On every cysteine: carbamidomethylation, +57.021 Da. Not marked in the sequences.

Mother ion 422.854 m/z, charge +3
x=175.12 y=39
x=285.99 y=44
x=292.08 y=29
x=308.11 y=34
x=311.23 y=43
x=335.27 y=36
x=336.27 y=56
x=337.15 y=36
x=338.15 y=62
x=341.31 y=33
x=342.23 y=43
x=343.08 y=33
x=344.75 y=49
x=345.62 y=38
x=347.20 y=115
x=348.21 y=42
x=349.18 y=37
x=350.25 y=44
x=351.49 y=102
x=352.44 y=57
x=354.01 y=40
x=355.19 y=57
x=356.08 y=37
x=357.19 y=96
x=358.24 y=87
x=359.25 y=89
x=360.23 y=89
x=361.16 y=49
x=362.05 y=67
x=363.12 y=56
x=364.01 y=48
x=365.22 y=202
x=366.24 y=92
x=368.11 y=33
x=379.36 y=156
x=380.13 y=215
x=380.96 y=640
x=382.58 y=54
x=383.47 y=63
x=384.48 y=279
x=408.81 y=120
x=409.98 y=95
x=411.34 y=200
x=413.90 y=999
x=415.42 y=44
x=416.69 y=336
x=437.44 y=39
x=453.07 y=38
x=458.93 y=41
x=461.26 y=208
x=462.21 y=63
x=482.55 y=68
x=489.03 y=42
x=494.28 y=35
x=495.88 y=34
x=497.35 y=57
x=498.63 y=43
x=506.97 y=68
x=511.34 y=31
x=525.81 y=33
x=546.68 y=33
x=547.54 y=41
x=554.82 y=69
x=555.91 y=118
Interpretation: KAT[Phospho]ESSS[Phospho]LKR [45%]; alternatively KATES[Phospho]SS[Phospho]LKR [15%]; alternatively KAT[Phospho]ESS[Phospho]SLKR [10%]; alternatively KAT[Phospho]ES[Phospho]SSLKR [5%]
Same sequence; the site is what is uncertain.
Peak labels (first sequence):
x=175.12 y=39 "y1"
x=285.99 y=44 "unassigned"
x=292.08 y=29 "unassigned"
x=308.11 y=34 "unassigned"
x=311.23 y=43 "unassigned"
x=335.27 y=36 "unassigned"
x=336.27 y=56 "unassigned"
x=337.15 y=36 "unassigned"
x=338.15 y=62 "unassigned"
x=341.31 y=33 "unassigned"
x=342.23 y=43 "unassigned"
x=343.08 y=33 "unassigned"
x=344.75 y=49 "unassigned"
x=345.62 y=38 "unassigned"
x=347.20 y=115 "unassigned"
x=348.21 y=42 "unassigned"
x=349.18 y=37 "unassigned"
x=350.25 y=44 "unassigned"
x=351.49 y=102 "unassigned"
x=352.44 y=57 "unassigned"
x=354.01 y=40 "unassigned"
x=355.19 y=57 "unassigned"
x=356.08 y=37 "unassigned"
x=357.19 y=96 "unassigned"
x=358.24 y=87 "unassigned"
x=359.25 y=89 "unassigned"
x=360.23 y=89 "unassigned"
x=361.16 y=49 "unassigned"
x=362.05 y=67 "unassigned"
x=363.12 y=56 "unassigned"
x=364.01 y=48 "unassigned"
x=365.22 y=202 "unassigned"
x=366.24 y=92 "unassigned"
x=368.11 y=33 "unassigned"
x=379.36 y=156 "y6²⁺"
x=380.13 y=215 "unassigned"
x=380.96 y=640 "b3"
x=382.58 y=54 "unassigned"
x=383.47 y=63 "unassigned"
x=384.48 y=279 "unassigned"
x=408.81 y=120 "unassigned"
x=409.98 y=95 "unassigned"
x=411.34 y=200 "unassigned"
x=413.90 y=999 "unassigned"
x=415.42 y=44 "unassigned"
x=416.69 y=336 "unassigned"
x=437.44 y=39 "unassigned"
x=453.07 y=38 "unassigned"
x=458.93 y=41 "unassigned"
x=461.26 y=208 "unassigned"
x=462.21 y=63 "unassigned"
x=482.55 y=68 "unassigned"
x=489.03 y=42 "unassigned"
x=494.28 y=35 "unassigned"
x=495.88 y=34 "unassigned"
x=497.35 y=57 "unassigned"
x=498.63 y=43 "unassigned"
x=506.97 y=68 "unassigned"
x=511.34 y=31 "unassigned"
x=525.81 y=33 "unassigned"
x=546.68 y=33 "unassigned"
x=547.54 y=41 "unassigned"
x=554.82 y=69 "unassigned"
x=555.91 y=118 "unassigned"

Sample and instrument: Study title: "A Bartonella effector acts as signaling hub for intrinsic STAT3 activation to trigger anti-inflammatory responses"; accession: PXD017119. Taxon: Mus musculus. Conditions of this sample: strain: JAWS II; extract: TiO2 phosphopeptide enrichment. What were the spectra measured on? LTQ Orbitrap Elite. Expect fragment mass errors of up to 0.5 m/z.